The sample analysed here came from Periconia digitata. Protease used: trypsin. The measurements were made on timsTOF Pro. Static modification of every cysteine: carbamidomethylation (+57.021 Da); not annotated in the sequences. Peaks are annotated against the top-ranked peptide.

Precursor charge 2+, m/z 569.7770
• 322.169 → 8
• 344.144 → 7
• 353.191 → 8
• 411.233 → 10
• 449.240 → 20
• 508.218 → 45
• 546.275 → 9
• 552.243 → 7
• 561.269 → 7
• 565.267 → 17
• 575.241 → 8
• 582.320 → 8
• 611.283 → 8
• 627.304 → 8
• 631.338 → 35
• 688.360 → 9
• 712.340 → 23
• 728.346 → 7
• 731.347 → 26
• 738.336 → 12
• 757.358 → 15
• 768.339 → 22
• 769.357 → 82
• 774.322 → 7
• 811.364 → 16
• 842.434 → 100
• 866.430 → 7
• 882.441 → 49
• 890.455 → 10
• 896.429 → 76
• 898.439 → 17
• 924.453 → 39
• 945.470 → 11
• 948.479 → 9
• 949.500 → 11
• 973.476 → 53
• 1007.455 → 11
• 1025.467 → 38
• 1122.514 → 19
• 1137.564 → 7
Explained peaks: 508.218 -> y5, 768.339 -> y7, 896.429 -> y8, 1025.467 -> y9, 631.338 -> b5, 842.434 -> b8, 973.476 -> b9, 1007.455 -> y9-H2O, 561.269 -> parent-NH3++
First choice: LEKPYPGGMF (0.99)
Mods: none; Chemical formula: C54H79N11O14S; Backbone bonds with an ion: 6 of 9; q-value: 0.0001; Taxon: Periconia digitata; Precursor neutral mass: 1137.539 Da